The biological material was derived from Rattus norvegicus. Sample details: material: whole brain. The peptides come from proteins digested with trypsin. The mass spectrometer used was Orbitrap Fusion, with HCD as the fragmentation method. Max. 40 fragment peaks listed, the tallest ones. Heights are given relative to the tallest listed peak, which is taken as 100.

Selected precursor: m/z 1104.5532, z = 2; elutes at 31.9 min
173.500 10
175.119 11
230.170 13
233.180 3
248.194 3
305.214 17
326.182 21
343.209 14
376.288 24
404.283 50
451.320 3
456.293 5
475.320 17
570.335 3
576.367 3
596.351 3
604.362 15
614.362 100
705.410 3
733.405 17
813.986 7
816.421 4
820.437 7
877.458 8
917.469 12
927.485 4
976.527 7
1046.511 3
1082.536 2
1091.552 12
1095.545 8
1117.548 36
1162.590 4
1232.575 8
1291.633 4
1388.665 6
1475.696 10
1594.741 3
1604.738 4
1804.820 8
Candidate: [TMTpro]-VAEESGVDAETSDGTLPAR
Confidence in the match: very high, 99%
Mods: a TMTpro tag on the N-terminus | Chemical formula: C85[13C]7H151N23[15N]2O37 | Monoisotopic mass: 2207.0878 Da | Error: +1.8 ppm | Cleavages seen: 15 of 18 | From protein: P-type phospholipid transporter (Abca1, A0A8I5ZLK5) | Location: 1253-1271 | Measured neutral mass: 2207.092 Da
Identified fragments: {"175.119": "y1", "305.214": "intact tag", "326.182": "y3-NH3", "343.209": "y3", "376.288": "a1", "404.283": "b1", "456.293": "y4", "475.320": "b2", "576.367": "a3", "596.351": "y6-H2O", "604.362": "b3", "614.362": "y6", "705.410": "a4", "733.405": "b4", "816.421": "y8", "820.437": "b5", "877.458": "b6", "917.469": "y9", "976.527": "b7", "1046.511": "y10", "1091.552": "b8", "1095.545": "precursor-H2O 2+", "1117.548": "y11", "1162.590": "b9", "1232.575": "y12", "1291.633": "b10", "1388.665": "y14", "1475.696": "y15", "1594.741": "b13", "1604.738": "y16", "1804.820": "y18"}